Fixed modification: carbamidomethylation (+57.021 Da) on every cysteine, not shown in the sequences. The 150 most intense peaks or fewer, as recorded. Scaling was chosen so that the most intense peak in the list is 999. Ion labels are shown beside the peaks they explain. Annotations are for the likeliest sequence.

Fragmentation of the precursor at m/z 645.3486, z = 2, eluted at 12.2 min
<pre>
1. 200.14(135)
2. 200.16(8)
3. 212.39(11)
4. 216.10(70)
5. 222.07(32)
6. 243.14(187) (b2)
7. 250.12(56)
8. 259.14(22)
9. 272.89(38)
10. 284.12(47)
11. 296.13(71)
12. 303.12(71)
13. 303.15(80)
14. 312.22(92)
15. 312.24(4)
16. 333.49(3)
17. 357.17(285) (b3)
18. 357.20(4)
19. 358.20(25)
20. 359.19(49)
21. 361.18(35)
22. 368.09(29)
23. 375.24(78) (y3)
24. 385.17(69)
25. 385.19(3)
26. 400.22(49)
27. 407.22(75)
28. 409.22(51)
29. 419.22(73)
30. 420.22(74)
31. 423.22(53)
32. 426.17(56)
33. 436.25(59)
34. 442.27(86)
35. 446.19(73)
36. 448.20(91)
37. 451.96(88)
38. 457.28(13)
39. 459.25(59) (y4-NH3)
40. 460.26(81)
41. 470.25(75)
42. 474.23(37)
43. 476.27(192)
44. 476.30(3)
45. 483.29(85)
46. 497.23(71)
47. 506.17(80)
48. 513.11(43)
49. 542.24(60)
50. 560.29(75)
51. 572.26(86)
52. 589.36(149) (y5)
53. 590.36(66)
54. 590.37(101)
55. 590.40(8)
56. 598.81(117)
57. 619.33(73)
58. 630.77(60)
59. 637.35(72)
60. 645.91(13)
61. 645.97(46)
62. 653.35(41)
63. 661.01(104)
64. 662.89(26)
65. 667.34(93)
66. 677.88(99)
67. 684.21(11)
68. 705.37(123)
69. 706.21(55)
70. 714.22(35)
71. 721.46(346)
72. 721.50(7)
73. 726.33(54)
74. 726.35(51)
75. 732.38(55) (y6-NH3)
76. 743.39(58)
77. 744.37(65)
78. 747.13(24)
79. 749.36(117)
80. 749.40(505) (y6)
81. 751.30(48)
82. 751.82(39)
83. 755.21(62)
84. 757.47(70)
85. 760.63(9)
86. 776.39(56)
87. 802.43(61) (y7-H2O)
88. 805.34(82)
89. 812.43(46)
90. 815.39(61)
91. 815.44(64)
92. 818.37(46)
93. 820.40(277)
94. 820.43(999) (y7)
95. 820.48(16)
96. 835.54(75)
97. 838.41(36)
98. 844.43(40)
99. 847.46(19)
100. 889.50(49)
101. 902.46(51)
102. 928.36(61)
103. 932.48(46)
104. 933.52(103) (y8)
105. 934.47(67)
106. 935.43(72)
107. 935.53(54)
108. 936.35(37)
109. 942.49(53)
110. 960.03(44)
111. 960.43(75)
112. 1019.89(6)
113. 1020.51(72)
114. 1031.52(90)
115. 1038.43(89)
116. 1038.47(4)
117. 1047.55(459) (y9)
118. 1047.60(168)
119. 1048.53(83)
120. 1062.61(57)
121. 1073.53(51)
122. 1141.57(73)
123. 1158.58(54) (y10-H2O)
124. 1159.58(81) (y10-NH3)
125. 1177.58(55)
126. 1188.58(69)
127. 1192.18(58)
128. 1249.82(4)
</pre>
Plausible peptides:
1) IENLACITSLR - 0.99
Monoisotopic mass: 1288.6809 Da; Precursor error: +1.3 ppm; Intensity explained: 30%; Cleavages seen: 6 of 10; Protein's organism: Mus musculus; Order not fixed by the main ion series: I1-E2, I7-T8, S9-R11

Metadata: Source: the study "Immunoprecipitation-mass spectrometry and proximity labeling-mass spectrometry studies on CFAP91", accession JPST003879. Source organism: Mus musculus. The sample: method: nanoLC-MS/MS, timsTOF Pro. The proteins had been digested by trypsin.